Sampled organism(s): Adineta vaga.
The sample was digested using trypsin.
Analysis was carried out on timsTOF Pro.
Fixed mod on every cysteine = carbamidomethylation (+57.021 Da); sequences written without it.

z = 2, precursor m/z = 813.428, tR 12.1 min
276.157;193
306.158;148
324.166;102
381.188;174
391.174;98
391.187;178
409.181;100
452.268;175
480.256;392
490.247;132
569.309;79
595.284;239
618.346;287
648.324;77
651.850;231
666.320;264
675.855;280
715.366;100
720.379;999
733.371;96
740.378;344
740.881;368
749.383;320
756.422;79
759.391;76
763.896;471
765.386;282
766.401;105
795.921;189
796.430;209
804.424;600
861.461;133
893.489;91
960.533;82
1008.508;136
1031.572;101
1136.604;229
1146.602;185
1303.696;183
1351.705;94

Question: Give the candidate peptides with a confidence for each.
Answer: VSHGVDAVKDKVDEK
Reliability: 0.99

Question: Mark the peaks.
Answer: 276.157 y2+ +EK | 391.187 y3+ +D | 490.247 y4+ +V | 618.346 y5+ +K | 733.371 y6+ +D | 861.461 y7+ +K | 960.533 y8+ +V | 1031.572 y9+ +A | 1146.602 y10+ +D | 651.850 y12++ +GV | 720.379 y13++ +H | 763.896 y14++ +S | 324.166 b3+ +VSH | 381.188 b4+ +G | 480.256 b5+ +V | 595.284 b6+ +D | 666.320 b7+ +A | 765.386 b8+ +V | 893.489 b9+ +K | 1008.508 b10+ +D | 1136.604 b11+ +K | 675.855 b13++ +VD | 740.378 b14++ +E | 715.366 y6-H2O+ | 306.158 b3-H2O+ | 804.424 prec-H2O++ | 409.181 int HGVD | 740.881 b14++ iso1

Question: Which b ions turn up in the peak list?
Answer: b3, b4, b5, b6, b7, b8, b9, b10, b11, b13 and b14.

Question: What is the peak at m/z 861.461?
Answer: Ion: y7+. m/z: 861.461. Corresponds to the last 7 residues (KDKVDEK), charge 1+.